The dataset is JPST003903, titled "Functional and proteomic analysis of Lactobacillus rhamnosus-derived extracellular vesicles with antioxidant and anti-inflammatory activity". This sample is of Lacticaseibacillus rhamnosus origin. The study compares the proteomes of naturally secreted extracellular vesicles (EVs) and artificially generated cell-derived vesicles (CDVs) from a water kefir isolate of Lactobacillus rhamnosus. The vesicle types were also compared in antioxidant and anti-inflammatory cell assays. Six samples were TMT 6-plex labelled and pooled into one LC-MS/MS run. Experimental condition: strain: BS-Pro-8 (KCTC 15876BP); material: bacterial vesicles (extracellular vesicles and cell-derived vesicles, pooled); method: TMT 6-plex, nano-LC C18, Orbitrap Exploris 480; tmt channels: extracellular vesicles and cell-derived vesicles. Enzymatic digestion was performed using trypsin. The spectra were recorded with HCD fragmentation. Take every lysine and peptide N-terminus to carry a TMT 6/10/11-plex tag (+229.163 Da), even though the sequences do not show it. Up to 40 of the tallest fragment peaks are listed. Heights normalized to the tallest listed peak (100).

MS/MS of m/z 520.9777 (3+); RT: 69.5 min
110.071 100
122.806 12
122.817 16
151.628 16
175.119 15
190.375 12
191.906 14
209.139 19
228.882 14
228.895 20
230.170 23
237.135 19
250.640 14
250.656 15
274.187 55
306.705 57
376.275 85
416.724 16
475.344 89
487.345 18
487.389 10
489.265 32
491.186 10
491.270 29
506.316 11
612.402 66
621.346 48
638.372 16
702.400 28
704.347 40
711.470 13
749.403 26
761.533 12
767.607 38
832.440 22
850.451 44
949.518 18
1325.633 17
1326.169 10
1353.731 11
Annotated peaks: immonium H at 110.071, int. VH-CO at 209.139, intact tag at 230.170, int. VH at 237.135, y3++ at 306.705, y1 at 376.275, y2 at 475.344, b2 at 506.316, y3 at 612.402, b3 at 621.346, y4 at 711.470, b4 at 749.403, b5-H2O at 832.440, b5 at 850.451, b6 at 949.518
Best candidate: YIDQTVHVK
Confidence: secure, 99%
Other candidates: none found
PTMs: only the fixed ones | Monoisotopic mass: 1559.9077 Da | Precursor error: +2.3 ppm | Intensity explained: 57% | Bonds covered: 7 of 8